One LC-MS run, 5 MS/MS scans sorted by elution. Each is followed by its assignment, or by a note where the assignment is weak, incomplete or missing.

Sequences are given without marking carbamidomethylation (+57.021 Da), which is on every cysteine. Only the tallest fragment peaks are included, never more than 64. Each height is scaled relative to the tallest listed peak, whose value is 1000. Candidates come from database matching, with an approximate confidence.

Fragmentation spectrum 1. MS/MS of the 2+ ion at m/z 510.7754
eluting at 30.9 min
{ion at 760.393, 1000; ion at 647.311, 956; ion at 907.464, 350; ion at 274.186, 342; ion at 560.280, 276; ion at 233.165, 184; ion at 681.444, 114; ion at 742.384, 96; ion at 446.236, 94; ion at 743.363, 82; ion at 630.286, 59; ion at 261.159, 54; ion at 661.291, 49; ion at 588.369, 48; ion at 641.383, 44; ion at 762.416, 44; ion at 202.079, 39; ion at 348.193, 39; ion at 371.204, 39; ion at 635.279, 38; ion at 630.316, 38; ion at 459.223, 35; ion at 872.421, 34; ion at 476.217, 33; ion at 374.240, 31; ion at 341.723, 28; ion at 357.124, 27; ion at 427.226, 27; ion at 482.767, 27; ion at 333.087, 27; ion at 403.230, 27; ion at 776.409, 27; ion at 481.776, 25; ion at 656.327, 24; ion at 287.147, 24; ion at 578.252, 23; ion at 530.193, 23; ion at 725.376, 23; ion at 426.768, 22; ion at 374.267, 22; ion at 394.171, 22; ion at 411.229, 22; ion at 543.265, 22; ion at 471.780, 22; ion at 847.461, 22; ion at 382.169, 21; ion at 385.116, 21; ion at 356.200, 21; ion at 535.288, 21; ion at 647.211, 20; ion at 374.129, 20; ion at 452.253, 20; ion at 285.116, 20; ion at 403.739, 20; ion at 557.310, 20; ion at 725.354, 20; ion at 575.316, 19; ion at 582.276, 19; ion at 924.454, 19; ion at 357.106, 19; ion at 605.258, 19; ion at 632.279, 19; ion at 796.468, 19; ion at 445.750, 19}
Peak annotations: 233.165 is a2, 261.159 is b2, 274.186 is y2, 348.193 is FLS internal, 371.204 is y3-H2O, 374.129 is SNGD internal, 374.240 is b3, 446.236 is y4, 557.310 is b5-H2O, 560.280 is y5, 575.316 is b5, 630.286 is y6-NH3, 647.311 is y6, 742.384 is y7-H2O, 743.363 is y7-NH3, 760.393 is y7, 907.464 is y8
Sequence: LFLSNGDVR
ID confidence: 99%
Other possibilities: n/a

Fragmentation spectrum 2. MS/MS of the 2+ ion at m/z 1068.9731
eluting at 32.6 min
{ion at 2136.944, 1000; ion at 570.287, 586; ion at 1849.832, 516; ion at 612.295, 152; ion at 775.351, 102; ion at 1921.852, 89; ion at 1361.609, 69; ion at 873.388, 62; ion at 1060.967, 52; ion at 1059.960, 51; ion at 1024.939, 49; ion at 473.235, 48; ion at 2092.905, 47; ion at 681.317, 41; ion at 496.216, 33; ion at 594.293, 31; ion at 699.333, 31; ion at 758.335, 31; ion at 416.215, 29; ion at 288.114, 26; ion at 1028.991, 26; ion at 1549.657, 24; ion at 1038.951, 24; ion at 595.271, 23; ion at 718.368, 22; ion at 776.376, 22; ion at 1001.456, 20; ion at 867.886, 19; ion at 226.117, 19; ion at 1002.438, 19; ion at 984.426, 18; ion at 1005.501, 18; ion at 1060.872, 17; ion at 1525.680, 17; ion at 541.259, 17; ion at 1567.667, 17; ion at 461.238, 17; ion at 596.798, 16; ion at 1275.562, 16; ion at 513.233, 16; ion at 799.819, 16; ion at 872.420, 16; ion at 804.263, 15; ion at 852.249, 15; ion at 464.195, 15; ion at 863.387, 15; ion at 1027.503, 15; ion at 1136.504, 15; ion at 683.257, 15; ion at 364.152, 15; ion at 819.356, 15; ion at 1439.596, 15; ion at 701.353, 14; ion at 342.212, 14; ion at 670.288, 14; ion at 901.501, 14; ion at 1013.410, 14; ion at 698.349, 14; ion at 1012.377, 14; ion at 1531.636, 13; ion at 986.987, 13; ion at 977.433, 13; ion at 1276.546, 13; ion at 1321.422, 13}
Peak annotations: 226.117 is PQ internal, 288.114 is b3, 416.215 is y4, 473.235 is y5, 513.233 is b5, 570.287 is y6, 594.293 is b6-H2O, 595.271 is b6-NH3, 612.295 is b6, 681.317 is y7-H2O, 699.333 is y7, 758.335 is b7-NH3, 775.351 is b7, 867.886 is y16-H2O^2+, 873.388 is y9, 984.426 is y10-H2O, 1002.438 is y10, 1059.960 is precursor-H2O^2+, 1275.562 is y12, 1549.657 is b14-H2O, 1567.667 is b14, 1849.832 is y17, 2136.944 is precursor
Sequence: DTAPQVYSCLESSQ[Deamidated]PGPDGK
ID confidence: 75%
Other possibilities: other (25%)

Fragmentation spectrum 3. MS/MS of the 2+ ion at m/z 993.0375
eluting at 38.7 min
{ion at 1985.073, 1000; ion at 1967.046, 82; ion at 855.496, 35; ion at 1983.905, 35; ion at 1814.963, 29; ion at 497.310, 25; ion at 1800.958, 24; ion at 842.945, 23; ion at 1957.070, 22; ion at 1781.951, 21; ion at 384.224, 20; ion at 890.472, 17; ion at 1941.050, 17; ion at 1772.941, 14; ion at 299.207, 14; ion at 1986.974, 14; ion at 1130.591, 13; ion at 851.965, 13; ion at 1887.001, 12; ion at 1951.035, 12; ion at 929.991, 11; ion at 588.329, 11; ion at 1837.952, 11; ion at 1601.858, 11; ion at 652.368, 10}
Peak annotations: 299.207 is y3-H2O, 384.224 is b4, 497.310 is b5, 588.329 is y6, 855.496 is y9, 1130.591 is b11, 1601.858 is y16, 1781.951 is b18, 1814.963 is y18, 1985.073 is precursor
Sequence: GLNVLNGELT[Dehydrated]HPAVAEALGK
ID confidence: 25%
Other possibilities: GLNVLNGE[Dehydrated]LTHPAVAEALGK (10%); other (65%)
The doubt is over which residue is modified.

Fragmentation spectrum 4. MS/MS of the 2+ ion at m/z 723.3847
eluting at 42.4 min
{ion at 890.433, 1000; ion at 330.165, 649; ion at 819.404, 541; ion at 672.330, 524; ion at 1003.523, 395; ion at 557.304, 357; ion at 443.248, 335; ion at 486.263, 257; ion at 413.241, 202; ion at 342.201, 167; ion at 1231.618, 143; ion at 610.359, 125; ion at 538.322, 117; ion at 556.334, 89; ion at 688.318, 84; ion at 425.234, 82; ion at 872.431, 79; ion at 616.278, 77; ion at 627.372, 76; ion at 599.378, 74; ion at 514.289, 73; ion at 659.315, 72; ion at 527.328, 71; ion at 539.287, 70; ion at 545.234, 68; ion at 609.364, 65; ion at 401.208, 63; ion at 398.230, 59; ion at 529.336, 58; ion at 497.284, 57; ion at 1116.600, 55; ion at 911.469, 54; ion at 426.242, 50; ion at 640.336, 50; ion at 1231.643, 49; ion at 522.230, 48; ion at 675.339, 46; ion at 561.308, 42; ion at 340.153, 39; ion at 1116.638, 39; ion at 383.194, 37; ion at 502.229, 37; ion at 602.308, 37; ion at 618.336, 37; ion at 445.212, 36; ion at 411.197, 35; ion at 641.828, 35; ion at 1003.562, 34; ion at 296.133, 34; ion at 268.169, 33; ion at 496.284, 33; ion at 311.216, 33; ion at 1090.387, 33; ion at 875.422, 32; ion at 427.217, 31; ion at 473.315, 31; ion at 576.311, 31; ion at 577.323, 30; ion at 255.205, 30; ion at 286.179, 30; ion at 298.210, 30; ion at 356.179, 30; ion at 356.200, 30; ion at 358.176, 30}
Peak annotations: 298.210 is LLA internal, 330.165 is b3, 342.201 is LDL internal, 413.241 is DLLA internal, 425.234 is b4-H2O, 443.248 is b4, 486.263 is y6, 538.322 is b5-H2O, 539.287 is y7-H2O, 556.334 is b5, 557.304 is y7, 599.378 is a6, 609.364 is b6-H2O, 627.372 is b6, 672.330 is y8, 819.404 is y9, 872.431 is y10-H2O, 890.433 is y10, 1003.523 is y11, 1116.600 is y12, 1231.643 is y13
Sequence: TLDLLAFDAAT[Dehydrated]GAGK
ID confidence: 80%
Other possibilities: other (20%)

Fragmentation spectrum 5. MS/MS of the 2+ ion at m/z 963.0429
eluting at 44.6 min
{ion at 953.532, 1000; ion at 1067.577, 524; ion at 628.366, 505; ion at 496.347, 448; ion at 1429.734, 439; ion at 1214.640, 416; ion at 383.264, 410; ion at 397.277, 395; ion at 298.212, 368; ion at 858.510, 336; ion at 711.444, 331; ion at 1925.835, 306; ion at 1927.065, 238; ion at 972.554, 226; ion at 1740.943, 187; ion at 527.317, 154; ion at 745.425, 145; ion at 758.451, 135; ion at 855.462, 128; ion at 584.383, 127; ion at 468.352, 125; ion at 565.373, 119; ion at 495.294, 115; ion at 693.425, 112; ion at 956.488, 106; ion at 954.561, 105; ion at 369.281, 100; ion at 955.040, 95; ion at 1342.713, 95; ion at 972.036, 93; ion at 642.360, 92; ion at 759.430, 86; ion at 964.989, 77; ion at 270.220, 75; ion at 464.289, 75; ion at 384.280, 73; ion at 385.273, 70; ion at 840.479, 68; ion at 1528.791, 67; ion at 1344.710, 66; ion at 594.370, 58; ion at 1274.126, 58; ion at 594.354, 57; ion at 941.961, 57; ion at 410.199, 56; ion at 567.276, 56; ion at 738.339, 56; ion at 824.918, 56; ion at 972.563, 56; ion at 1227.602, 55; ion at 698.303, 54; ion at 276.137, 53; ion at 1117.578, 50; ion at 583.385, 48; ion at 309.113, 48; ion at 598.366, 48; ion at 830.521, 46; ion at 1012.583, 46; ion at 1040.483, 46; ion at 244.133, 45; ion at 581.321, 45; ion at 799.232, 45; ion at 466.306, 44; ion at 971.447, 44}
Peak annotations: 270.220 is a3, 276.137 is QF internal, 298.212 is b3, 383.264 is AIVV internal, 397.277 is b4, 468.352 is a5, 496.347 is b5, 527.317 is y5, 565.373 is b6-H2O, 583.385 is b6, 628.366 is y6, 693.425 is b7-H2O, 711.444 is b7, 858.510 is b8, 953.532 is y9, 972.554 is b9, 1067.577 is y10, 1214.640 is y11, 1342.713 is y12, 1429.734 is y13, 1528.791 is y14, 1740.943 is y16
Sequence: IAIVVSQFNPEVTD[Dehydrated]GLLK
ID confidence: 80%
Other possibilities: IAIVVSQFNPEVT[Dehydrated]DGLLK (5%); other (15%)
The doubt is over which residue is modified.

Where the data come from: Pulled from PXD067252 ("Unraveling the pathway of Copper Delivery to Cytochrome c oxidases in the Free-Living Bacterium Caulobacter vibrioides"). Material from Caulobacter vibrioides NA1000 was analysed. Sample details: strain: NA1000; material: whole cells. The protease here was trypsin. Data acquired on timsTOF Pro.